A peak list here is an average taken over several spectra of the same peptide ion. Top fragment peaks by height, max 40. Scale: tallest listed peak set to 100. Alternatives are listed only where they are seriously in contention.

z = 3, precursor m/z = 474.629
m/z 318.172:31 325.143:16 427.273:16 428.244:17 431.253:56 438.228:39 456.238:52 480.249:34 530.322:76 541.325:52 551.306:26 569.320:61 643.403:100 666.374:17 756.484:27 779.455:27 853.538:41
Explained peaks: y6 at 643.403, y5 at 530.322, b6 at 569.320, y4 at 431.253, a6 at 541.325, b5 at 456.238, y8 at 853.538, b5-H2O at 438.228, y3 at 318.172, b8 at 779.455, y7 at 756.484, b6-H2O at 551.306, a5 at 428.244, b7 at 666.374, y8 2+ at 427.273
Assignment: PSLTGIPLLVIGNK
Confidence in the match: confident
Lower-ranked matches: none close
Modifications: none | Monoisotopic mass: 1420.8654 Da | Explained intensity: 93%

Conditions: The sample was prepared from Zea mays. Note that fragmentation was by CID.